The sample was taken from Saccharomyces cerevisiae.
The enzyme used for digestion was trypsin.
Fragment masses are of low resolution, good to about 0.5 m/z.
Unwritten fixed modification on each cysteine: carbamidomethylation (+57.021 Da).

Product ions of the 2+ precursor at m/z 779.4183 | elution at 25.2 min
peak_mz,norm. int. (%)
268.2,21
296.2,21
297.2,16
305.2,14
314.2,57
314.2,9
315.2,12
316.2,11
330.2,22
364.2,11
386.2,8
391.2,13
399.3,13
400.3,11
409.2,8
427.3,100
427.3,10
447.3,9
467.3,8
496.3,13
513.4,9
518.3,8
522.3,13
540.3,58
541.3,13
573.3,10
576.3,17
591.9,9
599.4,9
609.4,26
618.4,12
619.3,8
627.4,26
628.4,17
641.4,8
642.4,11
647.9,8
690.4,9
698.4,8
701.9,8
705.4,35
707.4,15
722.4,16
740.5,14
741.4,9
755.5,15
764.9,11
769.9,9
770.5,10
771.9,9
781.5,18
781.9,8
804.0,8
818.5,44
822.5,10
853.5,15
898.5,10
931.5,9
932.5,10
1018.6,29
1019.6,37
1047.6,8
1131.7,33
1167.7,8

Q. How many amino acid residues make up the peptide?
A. Its length is 15 residues.

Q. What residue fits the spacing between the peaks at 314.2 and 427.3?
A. The spacing of 113.1 matches leucine or isoleucine (L/I), whose residue mass is 113.1.

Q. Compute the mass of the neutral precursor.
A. Taking the proton mass 1.00728 off the m/z and then multiplying by 2 gives 1556.822 Da.

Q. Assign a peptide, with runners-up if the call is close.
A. PSEILSLIEEAAGTK [99%]

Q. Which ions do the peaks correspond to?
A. 296.2 -> b3-18, 305.2 -> y3, 314.2 -> b3, 399.3 -> a4, 409.2 -> b4-18, 427.3 -> b4, 447.3 -> y5, 522.3 -> b5-18, 540.3 -> b5, 541.3 -> b5 M+1, 576.3 -> y6, 599.4 -> a6, 609.4 -> b6-18, 627.4 -> b6, 705.4 -> y7, 722.4 -> b7-18, 740.5 -> b7, 741.4 -> b7 M+1, 770.5 -> precursor-18^2+, 818.5 -> y8, 853.5 -> b8, 931.5 -> y9, 1018.6 -> y10, 1131.7 -> y11